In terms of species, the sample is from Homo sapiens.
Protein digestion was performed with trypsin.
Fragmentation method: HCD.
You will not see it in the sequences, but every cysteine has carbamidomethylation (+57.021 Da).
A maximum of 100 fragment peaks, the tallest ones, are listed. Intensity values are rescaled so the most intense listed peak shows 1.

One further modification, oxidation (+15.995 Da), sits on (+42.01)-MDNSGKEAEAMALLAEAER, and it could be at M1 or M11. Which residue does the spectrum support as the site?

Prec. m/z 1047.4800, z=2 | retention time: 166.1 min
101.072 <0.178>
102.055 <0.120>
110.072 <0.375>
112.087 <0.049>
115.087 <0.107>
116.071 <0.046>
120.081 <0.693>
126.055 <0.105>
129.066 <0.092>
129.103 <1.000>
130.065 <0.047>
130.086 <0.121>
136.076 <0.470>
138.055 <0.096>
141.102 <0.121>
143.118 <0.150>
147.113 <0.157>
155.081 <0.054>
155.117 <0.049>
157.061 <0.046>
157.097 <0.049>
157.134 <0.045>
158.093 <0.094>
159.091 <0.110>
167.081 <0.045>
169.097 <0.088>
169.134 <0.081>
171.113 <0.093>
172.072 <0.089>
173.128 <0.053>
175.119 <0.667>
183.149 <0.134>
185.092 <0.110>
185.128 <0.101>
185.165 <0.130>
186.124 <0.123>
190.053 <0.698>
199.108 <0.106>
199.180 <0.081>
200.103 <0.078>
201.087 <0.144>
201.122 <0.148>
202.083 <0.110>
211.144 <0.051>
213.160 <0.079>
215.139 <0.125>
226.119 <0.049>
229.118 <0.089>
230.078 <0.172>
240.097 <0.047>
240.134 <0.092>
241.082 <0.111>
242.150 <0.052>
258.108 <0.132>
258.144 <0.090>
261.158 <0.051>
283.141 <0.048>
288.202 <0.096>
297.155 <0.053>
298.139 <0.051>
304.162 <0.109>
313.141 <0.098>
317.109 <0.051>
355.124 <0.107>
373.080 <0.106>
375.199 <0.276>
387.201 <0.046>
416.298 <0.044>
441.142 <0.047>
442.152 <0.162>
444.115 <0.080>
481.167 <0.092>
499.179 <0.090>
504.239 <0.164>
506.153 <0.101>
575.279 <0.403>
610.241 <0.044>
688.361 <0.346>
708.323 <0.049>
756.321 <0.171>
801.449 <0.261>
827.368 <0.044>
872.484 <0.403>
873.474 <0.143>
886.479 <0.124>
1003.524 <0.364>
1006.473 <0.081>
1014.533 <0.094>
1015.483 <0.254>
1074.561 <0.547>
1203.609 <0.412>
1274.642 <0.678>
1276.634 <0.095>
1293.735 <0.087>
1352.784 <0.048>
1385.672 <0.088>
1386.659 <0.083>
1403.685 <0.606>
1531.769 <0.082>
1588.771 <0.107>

It sits on M1: (+42.01)-M(+15.99)DNSGKEAEAMALLAEAER. b1 at 190.053, y12 at 1274.642 and y13 at 1403.685 can be explained by M1 but not by M11.

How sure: 99%
Labelled peaks: 102.055 (imm. E); 112.087 (imm. R-17); 157.134 (int AL-28); 158.093 (y1-17); 175.119 (y1); 185.128 (int AL); 186.124 (int GK); 190.053 (b1); 201.087 (int EA); 202.083 (int NS); 230.078 (int DN); 240.134 (int KE-18); 241.082 (b2-64); 258.144 (int KE); 304.162 (y2); 317.109 (int DNS); 355.124 (b3-64); 375.199 (y3); 387.201 (int NSGK); 499.179 (b5-64); 504.239 (y4); 506.153 (b4); 575.279 (y5); 688.361 (y6); 756.321 (b7-64); 801.449 (y7); 872.484 (y8); 1003.524 (y9); 1015.483 (prec-64^2); 1074.561 (y10); 1203.609 (y11); 1274.642 (y12); 1385.672 (y13-18); 1386.659 (y13-17); 1403.685 (y13); 1531.769 (y14)